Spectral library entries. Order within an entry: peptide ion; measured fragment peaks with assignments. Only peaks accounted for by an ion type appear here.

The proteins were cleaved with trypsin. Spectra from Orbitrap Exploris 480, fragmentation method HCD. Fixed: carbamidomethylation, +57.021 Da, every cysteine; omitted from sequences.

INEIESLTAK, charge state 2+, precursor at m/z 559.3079
(129.102 42%) (y1-H2O)
(147.113 29%) (y1)
(201.123 34%) (y2-NH3)
(211.107 21%) (b2-NH3)
(228.134 64%) (b2)
(319.198 21%) (y3)
(357.175 41%) (b3)
(519.317 25%) (y5)
(648.356 100%) (y6)
(761.437 72%) (y7)
(890.482 95%) (y8)
(1004.535 90%) (y9)
Conf.: 0.99